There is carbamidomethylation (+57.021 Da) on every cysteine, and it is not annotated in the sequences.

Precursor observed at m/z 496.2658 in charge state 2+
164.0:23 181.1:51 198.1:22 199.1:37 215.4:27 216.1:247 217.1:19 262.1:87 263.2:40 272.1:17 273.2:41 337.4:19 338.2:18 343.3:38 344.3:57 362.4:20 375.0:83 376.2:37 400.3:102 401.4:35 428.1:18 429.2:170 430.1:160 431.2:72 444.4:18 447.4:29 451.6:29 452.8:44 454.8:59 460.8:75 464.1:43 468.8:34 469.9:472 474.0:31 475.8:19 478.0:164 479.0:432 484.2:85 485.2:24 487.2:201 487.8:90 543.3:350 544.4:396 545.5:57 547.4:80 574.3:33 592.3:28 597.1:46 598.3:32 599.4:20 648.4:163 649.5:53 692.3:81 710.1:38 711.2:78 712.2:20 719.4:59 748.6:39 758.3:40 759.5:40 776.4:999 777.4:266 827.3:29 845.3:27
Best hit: SQGATFGPVK (near certain)
Modified residues: none
Elemental formula: C44H70N12O14
Calculated mass: 990.5134 Da
Precursor error: +3.6 ppm
Bond coverage: 7 of 9
Order not shown by the fragments: P8-K10
Annotation: 198.1 b2-18, 199.1 b2-17, 216.1 b2, 273.2 b3, 343.3 y3, 344.3 b4, 400.3 y4, 401.4 y4 13C, 452.8 y9^2, 487.2 prec-18^2, 547.4 y5, 574.3 b6-18, 592.3 b6, 648.4 y6, 649.5 y6 13C, 719.4 y7, 776.4 y8, 777.4 y8 13C

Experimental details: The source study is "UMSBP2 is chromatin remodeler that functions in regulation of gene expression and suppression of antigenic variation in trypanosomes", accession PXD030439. Sampled organism(s): Trypanosoma brucei. The sample: material: cell lysate; treatment: affinity pull-down with TbUMSBP2 bait; extract: high-salt eluate, SDS-PAGE gel band, tryptic digest. Protease for the digest: trypsin. Run on LTQ Orbitrap, fragmented with CID. Expect fragment mass errors of up to 0.5 m/z.